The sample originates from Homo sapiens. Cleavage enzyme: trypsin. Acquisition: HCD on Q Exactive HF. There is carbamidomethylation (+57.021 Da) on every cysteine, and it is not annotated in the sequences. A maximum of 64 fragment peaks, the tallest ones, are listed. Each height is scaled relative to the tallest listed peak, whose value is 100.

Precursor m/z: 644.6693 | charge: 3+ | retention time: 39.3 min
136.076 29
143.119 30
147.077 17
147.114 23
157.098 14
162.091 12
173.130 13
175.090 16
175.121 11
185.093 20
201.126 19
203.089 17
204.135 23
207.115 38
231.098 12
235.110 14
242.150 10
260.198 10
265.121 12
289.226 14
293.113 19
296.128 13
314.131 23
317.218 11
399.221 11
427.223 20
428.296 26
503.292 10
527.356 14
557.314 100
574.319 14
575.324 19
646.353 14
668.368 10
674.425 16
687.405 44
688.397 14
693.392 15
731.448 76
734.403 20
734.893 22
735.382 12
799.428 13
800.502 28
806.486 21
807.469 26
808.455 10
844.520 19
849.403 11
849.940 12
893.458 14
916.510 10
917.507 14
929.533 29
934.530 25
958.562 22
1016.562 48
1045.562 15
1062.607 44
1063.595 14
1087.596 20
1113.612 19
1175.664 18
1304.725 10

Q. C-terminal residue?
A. Lysine (K).

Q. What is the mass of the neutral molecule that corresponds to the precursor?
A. The m/z less the proton mass (1.00728), all multiplied by 3, is 1930.986 Da.

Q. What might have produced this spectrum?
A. FSTEYELQQLEQFK[Methyl]K (very likely); else FSTEYELQQLEQFKK[Methyl] (long shot)
Too few site-determining ions to place the modification firmly.

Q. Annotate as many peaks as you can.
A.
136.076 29 Imm-Y
143.119 30 ?
147.077 17 ?
147.114 23 y1
157.098 14 ?
162.091 12 ?
173.130 13 ?
175.090 16 ?
175.121 11 ?
185.093 20 ?
201.126 19 ?
203.089 17 ?
204.135 23 ?
207.115 38 a2
231.098 12 ?
235.110 14 b2
242.150 10 ?
260.198 10 ?
265.121 12 ?
289.226 14 y2
293.113 19 ?
296.128 13 ?
314.131 23 ?
317.218 11 ?
399.221 11 ?
427.223 20 ?
428.296 26 ?
503.292 10 ?
527.356 14 ?
557.314 100 ?
574.319 14 ?
575.324 19 ?
646.353 14 ?
668.368 10 ?
674.425 16 ?
687.405 44 ?
688.397 14 ?
693.392 15 y5
731.448 76 ?
734.403 20 y11^2+
734.893 22 ?
735.382 12 ?
799.428 13 ?
800.502 28 ?
806.486 21 y6
807.469 26 ?
808.455 10 ?
844.520 19 ?
849.403 11 ?
849.940 12 ?
893.458 14 b14^2+
916.510 10 ?
917.507 14 y7-NH3
929.533 29 ?
934.530 25 y7
958.562 22 ?
1016.562 48 ?
1045.562 15 y8-NH3
1062.607 44 y8
1063.595 14 ?
1087.596 20 ?
1113.612 19 ?
1175.664 18 ?
1304.725 10 y10